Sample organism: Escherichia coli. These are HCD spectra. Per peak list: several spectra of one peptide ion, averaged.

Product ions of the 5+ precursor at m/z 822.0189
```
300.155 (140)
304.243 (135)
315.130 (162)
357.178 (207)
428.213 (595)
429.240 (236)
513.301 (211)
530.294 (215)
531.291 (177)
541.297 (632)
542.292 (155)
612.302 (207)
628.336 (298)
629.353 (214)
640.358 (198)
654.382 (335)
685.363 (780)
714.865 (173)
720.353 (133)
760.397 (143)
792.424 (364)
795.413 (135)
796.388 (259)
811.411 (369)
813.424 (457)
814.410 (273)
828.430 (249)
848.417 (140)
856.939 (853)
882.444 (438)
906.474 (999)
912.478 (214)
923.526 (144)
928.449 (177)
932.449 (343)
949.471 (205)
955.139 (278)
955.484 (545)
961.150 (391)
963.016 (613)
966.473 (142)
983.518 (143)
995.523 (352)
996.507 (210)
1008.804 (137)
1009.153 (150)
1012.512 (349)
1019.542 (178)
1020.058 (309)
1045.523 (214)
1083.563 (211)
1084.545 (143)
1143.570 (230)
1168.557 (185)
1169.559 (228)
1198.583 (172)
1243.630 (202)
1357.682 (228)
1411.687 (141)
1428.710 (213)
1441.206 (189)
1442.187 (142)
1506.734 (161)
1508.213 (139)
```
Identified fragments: int. GIE 300.155, y5 531.291, b9^2 542.292, b16^3 612.302, y6 628.336, y7 685.363, y8-NH3 796.388, y8 813.424, y16-H2O^2 828.430, y17-H2O^2 906.474, y9 912.478, b25^3 955.139, b8 955.484, y10-NH3 966.473, y10 983.518, b9 1083.563, y12 1243.630
Possible sequences: {"E[Glu->pyro-Glu]KDLSWITQHAEPFGIEITVRDDLSM[Oxidation]IAVQGPNAQAK": 0.90}
Explained intensity: 31%